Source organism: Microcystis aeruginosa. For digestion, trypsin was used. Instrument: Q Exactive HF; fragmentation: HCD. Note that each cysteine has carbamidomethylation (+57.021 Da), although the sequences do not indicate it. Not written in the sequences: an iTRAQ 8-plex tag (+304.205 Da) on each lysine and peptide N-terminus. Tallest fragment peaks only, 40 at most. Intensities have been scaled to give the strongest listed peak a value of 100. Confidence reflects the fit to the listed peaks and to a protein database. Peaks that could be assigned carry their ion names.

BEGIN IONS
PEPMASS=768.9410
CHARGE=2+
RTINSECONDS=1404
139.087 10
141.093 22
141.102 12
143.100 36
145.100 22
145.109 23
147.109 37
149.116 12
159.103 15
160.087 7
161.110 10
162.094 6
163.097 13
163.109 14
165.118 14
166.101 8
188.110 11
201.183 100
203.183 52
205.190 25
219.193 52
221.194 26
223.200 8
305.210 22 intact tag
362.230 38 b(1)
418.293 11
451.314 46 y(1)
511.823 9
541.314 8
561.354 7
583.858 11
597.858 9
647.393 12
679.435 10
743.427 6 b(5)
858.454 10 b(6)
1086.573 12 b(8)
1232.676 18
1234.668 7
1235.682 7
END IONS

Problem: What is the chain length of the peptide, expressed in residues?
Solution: 9 residues long.

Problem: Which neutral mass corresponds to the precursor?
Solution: 1535.867 Da, from (m/z − 1.00728) × 2.

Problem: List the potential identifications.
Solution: GPNGLDLDK
Estimated probability: 98%

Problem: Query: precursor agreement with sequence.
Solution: Compared with the calculated m/z (768.9457), the error amounts to -6.1 ppm.